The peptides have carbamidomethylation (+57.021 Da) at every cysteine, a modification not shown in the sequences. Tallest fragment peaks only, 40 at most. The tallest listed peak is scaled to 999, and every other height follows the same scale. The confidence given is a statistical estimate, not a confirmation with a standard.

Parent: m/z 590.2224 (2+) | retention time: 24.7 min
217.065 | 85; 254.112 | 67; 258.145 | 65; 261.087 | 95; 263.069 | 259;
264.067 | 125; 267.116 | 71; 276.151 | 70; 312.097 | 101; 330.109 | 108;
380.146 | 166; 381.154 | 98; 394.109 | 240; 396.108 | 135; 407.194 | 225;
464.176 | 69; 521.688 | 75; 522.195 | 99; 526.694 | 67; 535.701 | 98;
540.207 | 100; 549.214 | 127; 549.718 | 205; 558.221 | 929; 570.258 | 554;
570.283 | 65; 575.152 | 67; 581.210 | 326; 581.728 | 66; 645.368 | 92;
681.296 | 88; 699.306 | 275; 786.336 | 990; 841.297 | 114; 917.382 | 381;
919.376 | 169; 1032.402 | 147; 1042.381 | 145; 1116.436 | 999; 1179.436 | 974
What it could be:
1. M[Oxidation]DMSEYMEK: 99%
Theoretical neutral mass: 1178.4294 Da
Mass error: +0.7 ppm
Share of listed intensity explained: 64%
Bonds covered: 7 of 8
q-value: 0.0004
Taxon: Caulobacter vibrioides
Order taken from the database: E8-K9
Identified fragments: y2-H2O+ (258.145), b2+ (263.069), y2+ (276.151), b3-CH4SO+ (330.109), internal-SEY (380.146), b3+ (394.109), y3+ (407.194), parent-CH4SO++ (558.221), y4+ (570.258), parent-H2O++ (581.210), y5-H2O+ (681.296), y5+ (699.306), y6+ (786.336), y7+ (917.382), y8+ (1032.402), parent+ (1179.436)

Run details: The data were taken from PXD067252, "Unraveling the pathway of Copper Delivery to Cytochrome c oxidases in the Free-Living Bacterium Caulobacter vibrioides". Sample species: Caulobacter vibrioides NA1000. Sample conditions: strain: NA1000; material: whole cells. Proteolysis: trypsin. Instrument | timsTOF Pro.